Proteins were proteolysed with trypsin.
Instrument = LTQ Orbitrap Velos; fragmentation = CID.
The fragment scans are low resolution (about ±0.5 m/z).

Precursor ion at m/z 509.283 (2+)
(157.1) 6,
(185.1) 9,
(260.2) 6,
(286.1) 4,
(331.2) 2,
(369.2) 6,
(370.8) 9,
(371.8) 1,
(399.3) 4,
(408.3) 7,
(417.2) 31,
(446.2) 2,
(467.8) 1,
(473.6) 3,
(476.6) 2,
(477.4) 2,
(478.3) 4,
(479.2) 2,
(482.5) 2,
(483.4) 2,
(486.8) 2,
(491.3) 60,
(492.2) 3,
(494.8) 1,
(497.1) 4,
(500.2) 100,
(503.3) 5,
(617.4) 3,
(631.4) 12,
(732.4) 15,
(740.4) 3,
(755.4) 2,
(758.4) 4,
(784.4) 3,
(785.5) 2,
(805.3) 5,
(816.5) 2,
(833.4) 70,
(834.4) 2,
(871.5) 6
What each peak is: {"y2": 260.2, "y4": 446.2, "y5": 503.3, "y6": 631.4, "y7": 732.4, "y8": 833.4, "y8^2": 417.2, "b2": 185.1, "b3": 286.1, "b8": 758.4, "b9": 871.5, "y8-18^2": 408.3, "b4-18": 369.2, "b8-18": 740.4, "a2": 157.1, "parent-18^2": 500.2, "y8 isotope": 834.4}
Leading candidate: AITTQGGEIK
Confidence: very strong
Modified residues: none | Explained intensity: 71% | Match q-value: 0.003 | Neutral mass: 1016.551 Da | Cleavage: one end was not made by the enzyme | Residues whose order the peaks leave open: A1-I2, G7-E8